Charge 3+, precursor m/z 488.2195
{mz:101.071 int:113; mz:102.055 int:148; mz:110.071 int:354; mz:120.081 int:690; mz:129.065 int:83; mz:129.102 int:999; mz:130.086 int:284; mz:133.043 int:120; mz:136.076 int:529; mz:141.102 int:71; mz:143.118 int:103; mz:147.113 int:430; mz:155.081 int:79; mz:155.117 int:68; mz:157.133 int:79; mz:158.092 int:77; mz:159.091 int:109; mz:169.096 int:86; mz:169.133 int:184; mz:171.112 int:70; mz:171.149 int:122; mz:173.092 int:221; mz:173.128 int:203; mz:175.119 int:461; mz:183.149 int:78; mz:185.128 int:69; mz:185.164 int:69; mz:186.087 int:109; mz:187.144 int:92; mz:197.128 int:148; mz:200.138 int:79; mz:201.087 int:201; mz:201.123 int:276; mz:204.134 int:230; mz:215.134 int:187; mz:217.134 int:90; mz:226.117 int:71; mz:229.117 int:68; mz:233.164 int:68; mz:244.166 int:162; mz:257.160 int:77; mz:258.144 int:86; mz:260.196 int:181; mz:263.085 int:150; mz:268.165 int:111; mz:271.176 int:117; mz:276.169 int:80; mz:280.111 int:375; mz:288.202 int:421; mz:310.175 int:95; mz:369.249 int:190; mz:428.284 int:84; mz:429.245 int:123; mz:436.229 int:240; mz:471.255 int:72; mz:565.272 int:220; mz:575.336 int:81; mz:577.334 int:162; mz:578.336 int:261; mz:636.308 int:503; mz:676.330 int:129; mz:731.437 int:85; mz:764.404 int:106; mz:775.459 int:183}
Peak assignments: 120.081 -> imm. F, 636.308 -> y6, 175.119 -> y1, 280.111 -> a2, 436.229 -> y4, 565.272 -> y5, 102.055 -> imm. E, 133.043 -> a1, 764.404 -> y7, 158.092 -> y1-NH3
What it could be:
1. C(+57.02)FEDFKAEGFGR, 90%
Chemical formula: C65H91N17O20S; Theoretical neutral mass: 1461.6347 Da; Cleavages seen: 5 of 11; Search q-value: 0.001; Observed mass: 1461.637 Da; Stretches of unproven order: C1-F5, G9-G11

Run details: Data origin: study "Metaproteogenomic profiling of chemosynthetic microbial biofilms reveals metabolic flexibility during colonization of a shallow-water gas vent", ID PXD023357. Experimental condition: organism: microbial mat metagenome (Epsilon- and Gammaproteobacteria); material: filamentous microbial biofilm; setting: shallow-water marine gas vent, about 3 m depth; extract: total protein, Laemmli buffer and urea, in-gel trypsin digest; method: label-free nanoLC-MS/MS, C18, Q Exactive HF, data-dependent acquisition. The peptides come from proteins digested with trypsin.